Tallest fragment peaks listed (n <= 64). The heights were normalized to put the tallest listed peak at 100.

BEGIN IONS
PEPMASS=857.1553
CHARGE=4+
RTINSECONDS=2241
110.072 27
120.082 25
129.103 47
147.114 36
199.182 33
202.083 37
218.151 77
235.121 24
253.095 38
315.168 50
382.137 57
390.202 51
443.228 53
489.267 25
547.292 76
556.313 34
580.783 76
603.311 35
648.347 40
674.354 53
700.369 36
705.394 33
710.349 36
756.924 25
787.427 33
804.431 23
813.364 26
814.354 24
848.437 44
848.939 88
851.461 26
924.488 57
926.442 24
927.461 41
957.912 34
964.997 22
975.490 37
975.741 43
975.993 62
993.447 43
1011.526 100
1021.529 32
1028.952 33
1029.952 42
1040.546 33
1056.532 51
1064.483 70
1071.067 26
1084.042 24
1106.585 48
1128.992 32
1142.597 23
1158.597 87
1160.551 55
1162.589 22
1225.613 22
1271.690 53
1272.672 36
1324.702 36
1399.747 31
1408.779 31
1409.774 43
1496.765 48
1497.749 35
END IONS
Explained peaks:
147.11  y(1)
218.15  y(2)
547.29  y(5)
710.35  y(6)
957.91  y(16)++
993.45  y(17)++
1028.95  y(18)++
1064.48  y(19)++
1128.99  y(20)++
1056.53  b(11)
129.10  y(1)-H2O
924.49  b(10)-H2O
199.18  a(2)
315.17  SNL internal
110.07  imm(H)
Candidates, best first:
* LLNGIGDTASNLEAAAGGEHYEWTNMYPTMAK, 90%
Elemental formula: C149H225N39O50S2 | Calculated mass: 3424.5704 Da | Error: +6.3 ppm | Bond coverage: 10 of 31 | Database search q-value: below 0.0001 | Source protein: Ferritin- like diiron domain protein (DEACI_0923, A0A8S0WWG6) | Location: 62-93 | Taxon: Acididesulfobacillus acetoxydans
Another precursor seems to contribute: GTQAAVLVDRFHIPHISTGDMFR [z=3] - y(7) 813.36, y(8) 926.44, y(10) 1160.55, b(13) 1408.78

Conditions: Sampled organism(s): Acididesulfobacillus acetoxydans. Experimental condition: strain: DSM 29876; material: cells; medium: anoxic basal medium with glycerol and yeast extract; time: mid-exponential phase; treatment: nitrate as electron acceptor (20 mM nitrate). The protease used was trypsin. Fragmentation was carried out by HCD, with Orbitrap Exploris 480 as the instrument.